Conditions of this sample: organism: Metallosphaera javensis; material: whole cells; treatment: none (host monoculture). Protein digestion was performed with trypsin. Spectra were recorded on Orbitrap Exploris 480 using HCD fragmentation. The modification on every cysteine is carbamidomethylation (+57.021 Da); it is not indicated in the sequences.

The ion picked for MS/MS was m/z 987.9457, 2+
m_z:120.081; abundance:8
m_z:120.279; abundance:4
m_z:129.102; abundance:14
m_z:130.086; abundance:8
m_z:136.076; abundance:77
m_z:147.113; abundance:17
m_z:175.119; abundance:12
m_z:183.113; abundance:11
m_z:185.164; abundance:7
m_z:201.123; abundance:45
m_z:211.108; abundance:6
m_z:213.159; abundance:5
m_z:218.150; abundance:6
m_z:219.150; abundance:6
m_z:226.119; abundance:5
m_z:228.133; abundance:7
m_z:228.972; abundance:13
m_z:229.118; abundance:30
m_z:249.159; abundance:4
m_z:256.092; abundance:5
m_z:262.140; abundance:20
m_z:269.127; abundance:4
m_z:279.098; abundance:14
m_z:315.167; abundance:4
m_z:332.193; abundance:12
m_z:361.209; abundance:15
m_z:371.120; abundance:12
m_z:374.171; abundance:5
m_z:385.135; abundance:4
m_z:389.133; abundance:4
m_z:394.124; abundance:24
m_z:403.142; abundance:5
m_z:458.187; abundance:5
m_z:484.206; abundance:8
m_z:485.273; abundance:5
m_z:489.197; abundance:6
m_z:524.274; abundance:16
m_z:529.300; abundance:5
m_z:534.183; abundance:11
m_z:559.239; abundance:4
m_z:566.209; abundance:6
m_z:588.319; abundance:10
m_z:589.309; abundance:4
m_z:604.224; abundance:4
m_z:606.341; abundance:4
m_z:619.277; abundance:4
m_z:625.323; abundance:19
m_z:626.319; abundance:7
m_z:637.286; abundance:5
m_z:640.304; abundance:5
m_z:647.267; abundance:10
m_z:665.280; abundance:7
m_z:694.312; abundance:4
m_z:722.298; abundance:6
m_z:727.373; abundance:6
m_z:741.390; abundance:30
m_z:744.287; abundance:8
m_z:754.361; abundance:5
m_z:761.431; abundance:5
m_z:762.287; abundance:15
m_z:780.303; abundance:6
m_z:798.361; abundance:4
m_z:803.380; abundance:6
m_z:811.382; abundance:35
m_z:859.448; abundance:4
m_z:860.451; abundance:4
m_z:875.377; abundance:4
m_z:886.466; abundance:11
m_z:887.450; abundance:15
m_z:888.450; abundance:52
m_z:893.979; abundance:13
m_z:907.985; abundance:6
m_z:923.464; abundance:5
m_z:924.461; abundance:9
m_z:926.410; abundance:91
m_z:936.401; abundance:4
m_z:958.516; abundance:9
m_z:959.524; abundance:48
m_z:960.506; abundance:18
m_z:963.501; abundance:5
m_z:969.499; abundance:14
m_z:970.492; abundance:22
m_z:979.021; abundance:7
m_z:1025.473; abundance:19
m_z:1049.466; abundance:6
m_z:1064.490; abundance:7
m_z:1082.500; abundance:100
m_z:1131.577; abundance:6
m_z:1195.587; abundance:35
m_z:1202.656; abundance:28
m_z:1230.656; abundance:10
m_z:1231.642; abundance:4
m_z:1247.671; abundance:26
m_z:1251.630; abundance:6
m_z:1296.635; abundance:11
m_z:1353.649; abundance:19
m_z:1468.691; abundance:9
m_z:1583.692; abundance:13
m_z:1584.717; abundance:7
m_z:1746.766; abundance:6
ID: EVYDDGTIGVN[+0.9840]GETYVDK
How sure: 99%
Runners-up: none
PTMs: deamidation on N11
Calculated mass: 1973.8742 Da
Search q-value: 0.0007
Precursor neutral mass: 1973.877 Da
Peak identities:
| m/z | ion |
|---|---|
| 147.11 | y1 +K |
| 262.14 | y2 +D |
| 361.21 | y3 +V |
| 524.27 | y4 +Y |
| 625.32 | y5 +T |
| 754.36 | y6 +E |
| 811.38 | y7 +G |
| 926.41 | y8 +N[+0.9840] |
| 1025.47 | y9 +V |
| 1082.50 | y10 +G |
| 1195.59 | y11 +I |
| 1296.64 | y12 +T |
| 1353.65 | y13 +G |
| 1468.69 | y14 +D |
| 1583.69 | y15 +D |
| 1746.77 | y16 +Y |
| 229.12 | b2 +EV |
| 780.30 | b7 |
| 1049.47 | b10 +IGV |
| 129.10 | y1-H2O |
| 130.09 | y1-NH3 |
| 1064.49 | y10-H2O |
| 640.30 | y12-NH3++ |
| 211.11 | b2-H2O |
| 374.17 | b3-H2O |
| 489.20 | b4-H2O |
| 604.22 | b5-H2O |
| 762.29 | b7-H2O |
| 875.38 | b8-H2O |
| 201.12 | a2 |
| 279.10 | internal-YD |
| 389.13 | internal-DDGT |
| 394.12 | internal-YDD |
| 403.14 | internal-N[+0.9840]GET |
| 136.08 | Y immonium |